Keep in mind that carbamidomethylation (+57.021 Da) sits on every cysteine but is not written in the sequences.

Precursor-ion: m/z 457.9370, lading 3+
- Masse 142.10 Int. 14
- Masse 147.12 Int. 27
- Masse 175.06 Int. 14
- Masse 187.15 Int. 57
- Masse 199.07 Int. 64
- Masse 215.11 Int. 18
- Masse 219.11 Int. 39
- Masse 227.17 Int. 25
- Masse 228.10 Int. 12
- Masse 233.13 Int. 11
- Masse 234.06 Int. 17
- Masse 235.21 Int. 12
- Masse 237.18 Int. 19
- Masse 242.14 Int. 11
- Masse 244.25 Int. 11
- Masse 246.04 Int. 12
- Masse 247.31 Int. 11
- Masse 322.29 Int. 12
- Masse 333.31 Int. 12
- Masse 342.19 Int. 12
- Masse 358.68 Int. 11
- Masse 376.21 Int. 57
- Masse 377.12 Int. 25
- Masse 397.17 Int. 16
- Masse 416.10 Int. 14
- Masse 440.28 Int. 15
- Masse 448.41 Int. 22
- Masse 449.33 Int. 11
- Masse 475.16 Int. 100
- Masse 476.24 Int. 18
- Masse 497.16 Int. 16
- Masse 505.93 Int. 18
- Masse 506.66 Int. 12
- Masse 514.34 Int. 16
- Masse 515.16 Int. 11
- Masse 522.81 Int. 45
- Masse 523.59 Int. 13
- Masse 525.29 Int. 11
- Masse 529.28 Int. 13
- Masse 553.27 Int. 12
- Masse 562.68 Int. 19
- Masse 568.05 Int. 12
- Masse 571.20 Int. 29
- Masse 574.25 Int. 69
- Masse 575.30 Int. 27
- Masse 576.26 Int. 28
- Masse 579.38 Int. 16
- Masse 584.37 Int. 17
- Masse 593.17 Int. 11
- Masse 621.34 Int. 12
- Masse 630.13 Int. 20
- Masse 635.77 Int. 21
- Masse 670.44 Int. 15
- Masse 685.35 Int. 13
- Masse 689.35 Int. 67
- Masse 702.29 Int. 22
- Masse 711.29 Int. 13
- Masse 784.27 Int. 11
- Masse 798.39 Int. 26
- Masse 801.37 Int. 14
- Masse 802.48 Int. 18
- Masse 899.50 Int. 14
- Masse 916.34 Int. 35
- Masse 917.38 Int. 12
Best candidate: ITLKDVQVVSNR
Posterior probability: 0.99
Mods: none
Theoretical neutral mass: 1370.7882 Da
Matched intensity: 41%
Bonds covered: 9 of 11
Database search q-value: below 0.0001
Neutral mass: 1370.789 Da
Residues whose order the peaks leave open: I1-T2, S10-N11
Assignments:
| m/z | ion |
|---|---|
| 175.06 | y_1 |
| 376.21 | y_3 |
| 475.16 | y_4 |
| 574.25 | y_5 |
| 702.29 | y_6 |
| 801.37 | y_7 |
| 916.34 | y_8 |
| 522.81 | y_9 2+ |
| 579.38 | y_10 2+ |
| 215.11 | b_2 |
| 571.20 | b_5 |
| 798.39 | b_7 |
| 553.27 | b_5-H2O |
| 187.15 | a_2 |
| 476.24 | y_4 M+1 |
| 575.30 | y_5 M+1 |
| 917.38 | y_8 M+1 |

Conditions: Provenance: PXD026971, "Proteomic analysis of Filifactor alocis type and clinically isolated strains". Species sampled: Filifactor alocis. Sample conditions: material: cells; medium: fastidious anaerobe agar; time: 3 days; extract: tryptic digest (PreOmics iST). Proteolytic enzyme: trypsin. Instrument: Orbitrap Fusion (fragmentation by HCD). Low-resolution MS/MS; allow 0.5 m/z on fragment masses.